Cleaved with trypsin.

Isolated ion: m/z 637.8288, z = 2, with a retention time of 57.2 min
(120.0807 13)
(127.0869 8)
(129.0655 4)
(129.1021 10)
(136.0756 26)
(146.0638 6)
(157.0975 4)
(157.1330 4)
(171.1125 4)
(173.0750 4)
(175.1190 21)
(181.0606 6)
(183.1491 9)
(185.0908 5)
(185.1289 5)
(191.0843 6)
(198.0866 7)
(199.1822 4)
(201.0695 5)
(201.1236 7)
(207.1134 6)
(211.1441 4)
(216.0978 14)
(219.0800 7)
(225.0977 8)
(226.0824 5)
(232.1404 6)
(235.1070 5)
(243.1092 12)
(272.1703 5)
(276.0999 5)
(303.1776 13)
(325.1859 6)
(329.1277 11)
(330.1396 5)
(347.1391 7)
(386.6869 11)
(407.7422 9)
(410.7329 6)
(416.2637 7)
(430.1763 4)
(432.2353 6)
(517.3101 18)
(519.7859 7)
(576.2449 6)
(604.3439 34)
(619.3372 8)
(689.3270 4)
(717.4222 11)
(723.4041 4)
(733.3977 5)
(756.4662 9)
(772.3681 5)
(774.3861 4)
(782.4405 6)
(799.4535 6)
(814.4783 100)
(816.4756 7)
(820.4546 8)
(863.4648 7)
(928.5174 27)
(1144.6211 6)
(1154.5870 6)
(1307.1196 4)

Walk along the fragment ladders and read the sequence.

The precursor appears at m/z 637.8288 with charge 2+; its neutral mass is 1273.643 Da.

y ladder from the C-terminus, baseline water + proton = 19.018:
y1 175.1190: +156.1012 = R
y2 232.1404: +57.0214 = G
y3 303.1776: +71.0372 = A
y4 416.2637: +113.0861 = L/I
y5 517.3101: +101.0464 = T
y6 604.3439: +87.0338 = S
y7 717.4222: +113.0783 = L/I
y8 814.4783: +97.0561 = P
y9 928.5174: +114.0391 = N
Between the last y ion and the whole peptide (MH+): 346.13 = an unresolved gap

Stepping through the b ions from the N-terminus, beginning from a proton (1.007):
b2 219.0800: +218.0727 = tentatively A + M(+15.99), or M + S, order unknown
b3 347.1391: +128.0591 = Q

These steps get as far as (218.0727 Da)QNPLSTLAGR, leaving the gaps open. I and L are not distinguished.

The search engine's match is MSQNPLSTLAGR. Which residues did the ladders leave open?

218.0727: MS, 218.073 by calculation
Calculated mass 1273.645 Da; observed 1273.643 Da.

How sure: 0.99
Annotation: 129.0655 is int(AG), 157.1330 is int(LA-CO), 175.1190 is y1, 183.1491 is int(PL-CO), 185.1289 is int(LA), 191.0843 is a2, 198.0866 is int(SQ-H2O), 201.0695 is b2-H2O, 201.1236 is int(LS), 211.1441 is int(PL), 216.0978 is int(SQ), 219.0800 is b2, 232.1404 is y2, 243.1092 is int(QN), 303.1776 is y3, 325.1859 is int(NPL), 329.1277 is b3-H2O, 330.1396 is int(SQN), 347.1391 is b3, 407.7422 is y8²⁺, 416.2637 is y4, 517.3101 is y5, 519.7859 is y10-H2O²⁺, 604.3439 is y6, 717.4222 is y7, 814.4783 is y8, 928.5174 is y9